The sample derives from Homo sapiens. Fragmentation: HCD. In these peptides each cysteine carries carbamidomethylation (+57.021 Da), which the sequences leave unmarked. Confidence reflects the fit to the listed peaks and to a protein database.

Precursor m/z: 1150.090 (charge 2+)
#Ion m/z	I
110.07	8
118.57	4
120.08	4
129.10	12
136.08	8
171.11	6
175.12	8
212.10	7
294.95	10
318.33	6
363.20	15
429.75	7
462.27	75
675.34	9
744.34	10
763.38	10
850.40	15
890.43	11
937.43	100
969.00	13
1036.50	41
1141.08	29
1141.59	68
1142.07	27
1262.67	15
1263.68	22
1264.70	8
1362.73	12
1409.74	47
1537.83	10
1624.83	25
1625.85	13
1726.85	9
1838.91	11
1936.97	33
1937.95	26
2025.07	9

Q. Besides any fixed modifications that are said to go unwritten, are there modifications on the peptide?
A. No, there is none to report.

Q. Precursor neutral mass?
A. Evaluating 2 × (m/z − 1.00728) gives 2298.165 Da.

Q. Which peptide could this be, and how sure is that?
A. KFSPNTSQFLLVSSWDTSVR
Reliability: 0.99

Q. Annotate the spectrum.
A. 175.12 -> y1, 462.27 -> y4, 850.40 -> y7, 937.43 -> y8, 1036.50 -> y9, 1262.67 -> y11, 1409.74 -> y12, 1624.83 -> y14, 1936.97 -> y17, 969.00 -> y17²⁺, 363.20 -> b3, 675.34 -> b6, 890.43 -> b8, 1263.68 -> b11, 1362.73 -> b12, 1141.08 -> prec-H2O²⁺, 212.10 -> int. PN, 120.08 -> imm. F, 1141.59 -> prec-H2O²⁺ iso1

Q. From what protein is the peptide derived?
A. Mitotic checkpoint protein BUB3 (BUB3, O43684), residues 21 to 40.